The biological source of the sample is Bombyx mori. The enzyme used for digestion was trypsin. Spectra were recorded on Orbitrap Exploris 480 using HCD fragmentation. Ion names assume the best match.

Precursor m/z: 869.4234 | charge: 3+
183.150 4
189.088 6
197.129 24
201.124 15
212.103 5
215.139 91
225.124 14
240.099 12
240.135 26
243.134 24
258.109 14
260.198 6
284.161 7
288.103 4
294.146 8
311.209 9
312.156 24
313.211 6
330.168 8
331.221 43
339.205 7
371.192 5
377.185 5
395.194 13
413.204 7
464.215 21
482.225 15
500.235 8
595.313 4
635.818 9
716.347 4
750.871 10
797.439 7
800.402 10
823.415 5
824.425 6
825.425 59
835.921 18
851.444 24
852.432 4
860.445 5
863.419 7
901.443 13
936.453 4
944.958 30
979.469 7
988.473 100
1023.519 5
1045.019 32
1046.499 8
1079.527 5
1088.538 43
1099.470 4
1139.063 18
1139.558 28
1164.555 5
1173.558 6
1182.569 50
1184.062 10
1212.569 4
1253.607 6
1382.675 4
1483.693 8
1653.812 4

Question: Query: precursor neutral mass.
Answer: Multiplying (m/z − 1.00728) by 3 gives a neutral mass of 2605.248 Da.

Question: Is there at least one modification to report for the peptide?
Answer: No reportable modification.

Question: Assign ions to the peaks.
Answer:
| m/z | ion |
|---|---|
| 331.221 | y2 |
| 635.818 | y9++ |
| 750.871 | y11++ |
| 800.402 | y12++ |
| 835.921 | y13++ |
| 901.443 | y14++ |
| 944.958 | y15++ |
| 988.473 | y16++ |
| 1045.019 | y17++ |
| 1088.538 | y18++ |
| 1139.063 | y19++ |
| 1182.569 | y20++ |
| 243.134 | b2 |
| 330.168 | b3 |
| 313.211 | y2-H2O |
| 716.347 | y5-NH3 |
| 1139.558 | y8-NH3 |
| 1253.607 | y9-NH3 |
| 1483.693 | y11-NH3 |
| 1653.812 | y13-NH3 |
| 979.469 | y16-H2O++ |
| 1079.527 | y18-H2O++ |
| 1173.558 | y20-H2O++ |
| 225.124 | b2-H2O |
| 312.156 | b3-H2O |
| 413.204 | b4-H2O |
| 500.235 | b5-H2O |
| 215.139 | a2 |
| 863.419 | precursor-H2O+++ |
| 189.088 | internal-ST |
| 201.124 | internal-LS |

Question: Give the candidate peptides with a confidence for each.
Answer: ELSTSISSMAVTENYIFWTDRR
ID confidence: almost certain

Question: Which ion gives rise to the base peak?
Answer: The signal at m/z 988.473 is annotated y16++: the last 16 residues (SSMAVTENYIFWTDRR), charge 2+.

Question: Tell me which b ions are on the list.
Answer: b2 and b3.

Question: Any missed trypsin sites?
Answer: Uncut after R21; total 1.